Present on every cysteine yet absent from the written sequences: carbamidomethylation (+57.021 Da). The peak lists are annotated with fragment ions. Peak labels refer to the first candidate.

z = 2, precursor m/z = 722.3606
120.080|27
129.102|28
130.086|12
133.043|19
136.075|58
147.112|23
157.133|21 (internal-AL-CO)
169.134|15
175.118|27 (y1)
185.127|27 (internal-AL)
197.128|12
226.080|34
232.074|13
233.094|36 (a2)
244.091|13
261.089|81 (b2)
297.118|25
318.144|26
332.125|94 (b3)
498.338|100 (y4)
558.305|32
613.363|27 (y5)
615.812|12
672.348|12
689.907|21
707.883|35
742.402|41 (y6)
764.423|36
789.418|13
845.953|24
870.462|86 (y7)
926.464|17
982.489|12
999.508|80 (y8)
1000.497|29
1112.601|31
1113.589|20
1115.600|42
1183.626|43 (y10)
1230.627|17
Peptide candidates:
* MEALEQEDPIIR (very strong, 99%)
Modified residues: none
Share of listed intensity explained: 50%
Backbone bonds with an ion: 8 of 11
Organism: Caenorhabditis elegans

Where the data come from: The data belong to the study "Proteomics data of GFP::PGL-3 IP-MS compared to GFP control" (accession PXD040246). Sample origin: Caenorhabditis elegans. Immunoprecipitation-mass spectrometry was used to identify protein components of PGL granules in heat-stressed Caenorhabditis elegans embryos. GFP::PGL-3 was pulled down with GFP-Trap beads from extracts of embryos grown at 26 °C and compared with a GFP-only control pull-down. The sample: material: embryos; treatment: heat stress (26 °C); extract: GFP-Trap immunoprecipitation. The peptides result from digestion with trypsin. Acquired on Orbitrap Exploris 480 with HCD.